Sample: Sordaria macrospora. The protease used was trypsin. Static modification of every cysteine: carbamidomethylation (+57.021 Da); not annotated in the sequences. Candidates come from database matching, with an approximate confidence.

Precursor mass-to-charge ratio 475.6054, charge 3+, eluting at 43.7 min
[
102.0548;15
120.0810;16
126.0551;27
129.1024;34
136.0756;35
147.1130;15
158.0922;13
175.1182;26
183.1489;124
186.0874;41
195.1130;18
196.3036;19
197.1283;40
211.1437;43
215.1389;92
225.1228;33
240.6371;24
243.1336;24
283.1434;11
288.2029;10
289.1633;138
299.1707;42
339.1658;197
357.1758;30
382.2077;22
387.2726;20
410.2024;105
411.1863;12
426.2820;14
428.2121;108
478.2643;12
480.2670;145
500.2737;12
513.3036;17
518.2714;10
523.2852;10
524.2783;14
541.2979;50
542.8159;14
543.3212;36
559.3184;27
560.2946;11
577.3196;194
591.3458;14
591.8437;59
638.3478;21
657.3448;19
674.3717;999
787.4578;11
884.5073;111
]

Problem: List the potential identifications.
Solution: ELNAIPIPPPHAR
Confidence: very strong, 99%
Next best: none

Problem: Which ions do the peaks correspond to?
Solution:
a_1 102.0548
y_1-NH3 158.0922
y_1 175.1182
int IP-CO 183.1489
int NA 186.0874
int PP 195.1130
int IP 211.1437
a_2 215.1389
b_2-H2O 225.1228
y_4(2+) 240.6371
b_2 243.1336
y_5(2+) 289.1633
int LNA 299.1707
b_3-H2O 339.1658
b_3 357.1758
b_4-H2O 410.2024
b_4-NH3 411.1863
b_4 428.2121
y_4 480.2670
a_5 513.3036
b_5-H2O 523.2852
b_5 541.2979
y_5-NH3 560.2946
y_5 577.3196
y_11(2+) 591.8437
b_6 638.3478
y_6-NH3 657.3448
y_6 674.3717
y_7 787.4578
y_8 884.5073

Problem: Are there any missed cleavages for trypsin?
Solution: None were missed.

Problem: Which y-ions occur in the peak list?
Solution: y1, y4, y5, y6, y7, y8 and y11.

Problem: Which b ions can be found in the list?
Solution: b2, b3, b4, b5 and b6.